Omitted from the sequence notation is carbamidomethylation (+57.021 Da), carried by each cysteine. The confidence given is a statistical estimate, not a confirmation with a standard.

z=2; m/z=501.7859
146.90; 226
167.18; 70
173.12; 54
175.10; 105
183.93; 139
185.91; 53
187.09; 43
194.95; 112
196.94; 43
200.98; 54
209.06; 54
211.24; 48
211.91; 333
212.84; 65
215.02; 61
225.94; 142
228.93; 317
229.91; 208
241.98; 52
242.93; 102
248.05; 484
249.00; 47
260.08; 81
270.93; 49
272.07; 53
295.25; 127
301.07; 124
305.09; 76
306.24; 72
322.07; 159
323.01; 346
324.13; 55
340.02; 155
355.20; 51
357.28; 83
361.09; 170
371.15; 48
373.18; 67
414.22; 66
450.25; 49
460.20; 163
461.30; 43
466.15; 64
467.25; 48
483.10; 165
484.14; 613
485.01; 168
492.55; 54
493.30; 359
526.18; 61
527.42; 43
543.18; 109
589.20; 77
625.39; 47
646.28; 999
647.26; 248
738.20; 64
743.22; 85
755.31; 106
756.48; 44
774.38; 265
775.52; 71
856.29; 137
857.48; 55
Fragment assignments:
146.90	y1
200.98	a2
211.91	b2-NH3
228.93	b2
248.05	y2
295.25	y5 2+
340.02	b3-NH3
361.09	y3
414.22	b4
460.20	y4
461.30	y4 M+1
526.18	b5-NH3
543.18	b5
589.20	y5
646.28	y6
647.26	y6 M+1
738.20	b7-NH3
755.31	b7
756.48	b7 M+1
774.38	y7
775.52	y7 M+1
856.29	b8
857.48	b8 M+1
ID: NNKGEVITK [0.99]
Formula: C42H75N13O15
Calculated monoisotopic mass: 1001.5506 Da
Cleavages seen: 7 of 8
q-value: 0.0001
Source protein: Uncharacterized protein YffS (yffS, P76550)
Location: 43-51
Protein's organism: Escherichia coli
Order not fixed by the main ion series: none

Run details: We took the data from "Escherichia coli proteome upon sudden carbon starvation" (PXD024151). Species: Escherichia coli. Sample details: material: cells. The peptides come from proteins digested with trypsin. Instrument: LTQ Orbitrap Elite; fragmentation: CID. Fragment m/z values are accurate only to about 0.5.